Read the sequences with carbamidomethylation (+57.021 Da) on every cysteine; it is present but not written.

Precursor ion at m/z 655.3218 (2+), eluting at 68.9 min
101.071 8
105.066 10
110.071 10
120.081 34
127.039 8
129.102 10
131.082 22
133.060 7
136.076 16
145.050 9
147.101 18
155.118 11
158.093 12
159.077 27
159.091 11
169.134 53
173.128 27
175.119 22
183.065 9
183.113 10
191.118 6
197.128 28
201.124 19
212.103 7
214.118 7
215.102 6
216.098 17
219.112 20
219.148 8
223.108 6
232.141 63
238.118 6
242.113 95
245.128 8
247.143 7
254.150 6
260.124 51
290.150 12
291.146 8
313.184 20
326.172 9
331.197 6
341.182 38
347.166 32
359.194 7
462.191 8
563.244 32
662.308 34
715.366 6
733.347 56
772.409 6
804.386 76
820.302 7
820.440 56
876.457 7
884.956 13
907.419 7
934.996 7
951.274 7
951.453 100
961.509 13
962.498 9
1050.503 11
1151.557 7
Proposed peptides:
1. SATVFAAVTDDGR | 0.99
Elemental formula: C55H88N16O21 | Error: -1.5 ppm | Intensity explained: 64% | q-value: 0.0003 | Neutral mass: 1308.629 Da
Ions assigned: 120.081 = immonium F | 131.082 = a2 | 158.093 = y1-NH3 | 159.077 = b2 | 173.128 = internal-TV-CO | 175.119 = y1 | 183.113 = internal-TV-H2O | 191.118 = internal-FA-CO | 201.124 = internal-TV | 219.112 = internal-FA | 219.148 = internal-VF-CO | 232.141 = y2 | 242.113 = b3-H2O | 247.143 = internal-VF | 260.124 = b3 | 290.150 = internal-FAA | 331.197 = a4 | 341.182 = b4-H2O | 347.166 = y3 | 359.194 = b4 | 462.191 = y4 | 563.244 = y5 | 662.308 = y6 | 733.347 = y7 | 804.386 = y8 | 951.453 = y9 | 1151.557 = y11

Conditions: The sample is from Chlamydomonas reinhardtii. Sample conditions: strain: 21gr (CC-1690, mt+); genotype: wild type; material: cilia. Digested with trypsin. Which instrument and fragmentation? Q Exactive HF and HCD.